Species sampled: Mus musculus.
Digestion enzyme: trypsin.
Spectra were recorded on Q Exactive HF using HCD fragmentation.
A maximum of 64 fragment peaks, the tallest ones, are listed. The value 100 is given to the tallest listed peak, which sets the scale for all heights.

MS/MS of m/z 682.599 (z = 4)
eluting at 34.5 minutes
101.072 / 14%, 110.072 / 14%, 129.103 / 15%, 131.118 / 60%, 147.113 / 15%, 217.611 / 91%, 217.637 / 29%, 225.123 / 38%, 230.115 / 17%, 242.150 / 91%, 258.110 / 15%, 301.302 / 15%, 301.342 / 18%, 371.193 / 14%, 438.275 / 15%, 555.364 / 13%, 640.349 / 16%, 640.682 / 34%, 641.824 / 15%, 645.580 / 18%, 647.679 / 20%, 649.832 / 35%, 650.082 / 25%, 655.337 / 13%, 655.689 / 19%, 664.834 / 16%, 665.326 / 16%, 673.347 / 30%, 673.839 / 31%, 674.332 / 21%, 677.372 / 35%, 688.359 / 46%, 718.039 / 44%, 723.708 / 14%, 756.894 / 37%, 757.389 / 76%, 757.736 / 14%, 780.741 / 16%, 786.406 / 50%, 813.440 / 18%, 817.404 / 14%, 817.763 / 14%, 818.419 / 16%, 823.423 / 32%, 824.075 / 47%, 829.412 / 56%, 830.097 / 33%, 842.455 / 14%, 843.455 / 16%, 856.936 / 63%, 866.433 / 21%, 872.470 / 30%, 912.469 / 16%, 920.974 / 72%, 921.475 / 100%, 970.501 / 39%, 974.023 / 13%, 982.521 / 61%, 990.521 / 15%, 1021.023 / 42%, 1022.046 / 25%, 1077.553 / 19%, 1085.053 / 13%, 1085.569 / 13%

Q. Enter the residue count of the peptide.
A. The peptide has 25 residues.

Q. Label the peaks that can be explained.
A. 147.11 is y1, 688.36 is y13^2, 756.89 is y14^2, 813.44 is y15^2, 856.94 is y16^2, 920.97 is y17^2, 970.50 is y18^2, 1021.02 is y19^2, 1085.05 is y20^2, 723.71 is y20^3, 757.39 is y21^3, 786.41 is y22^3, 829.41 is y23^3, 242.15 is b2, 371.19 is b3, 129.10 is y1-H2O, 912.47 is y17-NH3^2, 225.12 is b2-NH3, 101.07 is imm Q, 110.07 is imm H, 921.48 is y17^2 isotope

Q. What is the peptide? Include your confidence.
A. LQESTQTVQSLHGSTRALGNSNRDK [99%]

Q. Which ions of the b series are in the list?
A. b2 and b3.